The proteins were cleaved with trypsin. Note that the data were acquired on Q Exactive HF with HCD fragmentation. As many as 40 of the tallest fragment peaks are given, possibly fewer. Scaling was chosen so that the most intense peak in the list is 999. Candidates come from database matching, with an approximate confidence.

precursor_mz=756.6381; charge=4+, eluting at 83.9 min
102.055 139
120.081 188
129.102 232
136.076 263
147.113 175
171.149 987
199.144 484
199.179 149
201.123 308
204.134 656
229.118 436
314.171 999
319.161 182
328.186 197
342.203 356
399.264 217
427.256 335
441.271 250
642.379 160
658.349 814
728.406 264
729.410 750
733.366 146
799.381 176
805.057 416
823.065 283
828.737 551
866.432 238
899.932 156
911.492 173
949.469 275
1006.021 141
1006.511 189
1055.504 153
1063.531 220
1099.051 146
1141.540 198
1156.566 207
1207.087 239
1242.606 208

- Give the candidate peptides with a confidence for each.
  VVDLLATDADIVSRCQGGNNAGHTVVVDGK, near certain

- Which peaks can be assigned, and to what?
  129.102 -> y1-H2O | 147.113 -> y1 | 171.149 -> a2 | 199.144 -> b2 | 201.123 -> TV internal | 204.134 -> y2 | 229.118 -> DL internal | 314.171 -> b3 | 319.161 -> y3 | 328.186 -> y10+++ | 342.203 -> DLL internal | 399.264 -> a4 | 427.256 -> b4 | 441.271 -> VDLL internal | 805.057 -> y24+++ | 828.737 -> y25+++ | 866.432 -> y26+++ | 899.932 -> y18++ | 911.492 -> y9 | 949.469 -> y19++ | 1006.021 -> y20++ | 1063.531 -> y21++ | 1099.051 -> y22++ | 1156.566 -> y23++ | 1207.087 -> y24++ | 1242.606 -> y25++

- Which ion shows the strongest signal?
  The ion b3 gives the peak at m/z 314.171; it corresponds to the first 3 residues (VVD), charge 1+.

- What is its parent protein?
  Adenylosuccinate synthetase isozyme 1 (Adss1, P28650), residues 49 to 78.

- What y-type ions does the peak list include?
  y1, y2, y3, y9, y10, y18, y19, y20, y21, y22, y23, y24, y25 and y26.

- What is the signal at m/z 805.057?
  You are looking at y24+++ at m/z 805.057, which corresponds to the last 24 residues (TDADIVSRCQGGNNAGHTVVVDGK), charge 3+.